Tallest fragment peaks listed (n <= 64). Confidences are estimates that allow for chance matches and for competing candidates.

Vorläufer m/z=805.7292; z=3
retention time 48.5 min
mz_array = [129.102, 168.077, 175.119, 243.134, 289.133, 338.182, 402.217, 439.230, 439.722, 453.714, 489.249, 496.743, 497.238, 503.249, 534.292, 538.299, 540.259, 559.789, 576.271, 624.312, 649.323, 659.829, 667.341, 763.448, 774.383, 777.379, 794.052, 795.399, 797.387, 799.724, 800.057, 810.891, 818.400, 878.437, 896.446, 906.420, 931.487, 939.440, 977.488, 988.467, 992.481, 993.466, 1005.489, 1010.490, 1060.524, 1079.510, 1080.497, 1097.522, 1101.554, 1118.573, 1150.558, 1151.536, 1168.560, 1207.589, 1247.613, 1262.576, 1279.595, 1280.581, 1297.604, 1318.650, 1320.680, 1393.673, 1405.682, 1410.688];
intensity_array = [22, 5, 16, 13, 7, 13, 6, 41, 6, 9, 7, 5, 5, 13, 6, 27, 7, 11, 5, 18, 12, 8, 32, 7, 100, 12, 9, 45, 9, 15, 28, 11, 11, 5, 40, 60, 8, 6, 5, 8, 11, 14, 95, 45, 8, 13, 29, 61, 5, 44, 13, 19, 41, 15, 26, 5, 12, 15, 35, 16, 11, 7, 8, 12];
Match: KYELDQEVIEASNTQEVTYR
Confidence in the match: 0.99
Modifications: none | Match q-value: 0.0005 | Protein's organism: Caenorhabditis elegans | Residues the ladder does not order: K1-L4
Annotated peaks: 1005.489 is b8; 1097.522 is y9; 906.420 is b7; 1010.490 is y8; 795.399 is y6; 1118.573 is b9; 439.230 is y3; 1168.560 is y10; 896.446 is y7; 1297.604 is y11; 667.341 is y5; 1080.497 is y9-NH3; 800.057 is precursor-NH3^3+; 538.299 is y4; 1247.613 is b10; 1151.536 is y10-NH3; 624.312 is b10^2+; 1318.650 is b11; 175.119 is y1; 799.724 is precursor-H2O^3+; 1280.581 is y11-NH3; 993.466 is y8-NH3; 503.249 is b8^2+; 1150.558 is y10-H2O; 243.134 is int EL; 1079.510 is y9-H2O; 338.182 is y2; 649.323 is b5; 1279.595 is y11-H2O; 777.379 is b6; 1410.688 is y12; 810.891 is b14^2+; 992.481 is y8-H2O; 559.789 is b9^2+; 453.714 is b7^2+; 659.829 is b11^2+; 1405.682 is b12; 988.467 is b8-NH3; 540.259 is y9-H2O^2+; 439.722 is y7-H2O^2+; 534.292 is b4; 939.440 is b16^2+; 576.271 is y10-NH3^2+; 977.488 is a8; 497.238 is y8-NH3^2+; 878.437 is y7-H2O; 496.743 is y8-H2O^2+; 1101.554 is b9-NH3

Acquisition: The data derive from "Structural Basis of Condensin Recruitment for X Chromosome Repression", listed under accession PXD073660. Taxonomy: Caenorhabditis elegans. Experimental condition: treatment: BS3 cross-linking; dose: 0.5 mM BS3; extract: in-gel trypsin digest of cross-linked bands. The proteins underwent trypsin digestion. Measurements were performed with Orbitrap Ascend as the instrument.